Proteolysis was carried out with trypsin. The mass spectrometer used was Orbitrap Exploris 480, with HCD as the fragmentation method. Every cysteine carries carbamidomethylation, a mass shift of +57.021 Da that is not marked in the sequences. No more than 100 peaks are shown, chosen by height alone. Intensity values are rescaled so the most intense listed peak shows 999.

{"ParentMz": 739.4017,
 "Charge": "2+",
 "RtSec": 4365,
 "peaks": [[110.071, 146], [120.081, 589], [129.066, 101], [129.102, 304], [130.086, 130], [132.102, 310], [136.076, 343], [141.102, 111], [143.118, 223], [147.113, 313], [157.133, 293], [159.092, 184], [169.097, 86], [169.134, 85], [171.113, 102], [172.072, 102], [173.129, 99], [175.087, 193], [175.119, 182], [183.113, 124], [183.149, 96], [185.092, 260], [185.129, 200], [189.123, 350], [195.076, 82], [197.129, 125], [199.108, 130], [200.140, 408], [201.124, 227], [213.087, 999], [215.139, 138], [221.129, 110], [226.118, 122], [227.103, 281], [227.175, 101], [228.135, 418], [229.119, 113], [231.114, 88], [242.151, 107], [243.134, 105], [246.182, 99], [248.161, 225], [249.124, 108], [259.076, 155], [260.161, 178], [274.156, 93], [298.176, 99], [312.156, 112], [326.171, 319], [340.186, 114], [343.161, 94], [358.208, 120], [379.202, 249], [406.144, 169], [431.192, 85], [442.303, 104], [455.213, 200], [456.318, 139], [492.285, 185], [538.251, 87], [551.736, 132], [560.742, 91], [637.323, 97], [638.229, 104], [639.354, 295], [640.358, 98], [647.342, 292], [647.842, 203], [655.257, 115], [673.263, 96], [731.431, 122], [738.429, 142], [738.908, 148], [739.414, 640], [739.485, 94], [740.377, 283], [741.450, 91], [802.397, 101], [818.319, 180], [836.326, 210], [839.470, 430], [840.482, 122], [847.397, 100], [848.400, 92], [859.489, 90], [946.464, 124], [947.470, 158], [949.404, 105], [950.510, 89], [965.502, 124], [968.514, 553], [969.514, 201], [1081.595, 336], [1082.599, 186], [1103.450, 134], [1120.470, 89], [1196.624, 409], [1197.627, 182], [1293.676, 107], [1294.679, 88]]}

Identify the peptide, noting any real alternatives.
#1 LAPDIETVFLMTK (prob. 0.99)

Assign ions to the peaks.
[(120.08, "imm F"), (129.10, "y(1)-18"), (130.09, "y(1)-17"), (147.11, "y(1)"), (157.13, "a(2)"), (185.13, "b(2)"), (248.16, "y(2)"), (326.17, "internal PDI"), (379.20, "y(3)"), (455.21, "internal PDIE"), (492.29, "y(4)"), (639.35, "y(5)"), (640.36, "y(5) 13C"), (647.34, "y(11)^2+"), (647.84, "y(11)^2+ 13C"), (839.47, "y(7)"), (950.51, "y(8)-18"), (968.51, "y(8)"), (969.51, "y(8) 13C"), (1081.60, "y(9)"), (1082.60, "y(9) 13C"), (1196.62, "y(10)"), (1197.63, "y(10) 13C"), (1293.68, "y(11)"), (1294.68, "y(11) 13C")]

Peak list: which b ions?
b2.

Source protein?
Phosphopantetheine adenylyltransferase (coaD, A0A857DJM8), residues 108 to 120.

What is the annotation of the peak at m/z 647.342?
m/z 647.342, ion y(11)^2+, the last 11 residues (PDIETVFLMTK), charge 2+.

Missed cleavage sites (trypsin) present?
None were missed.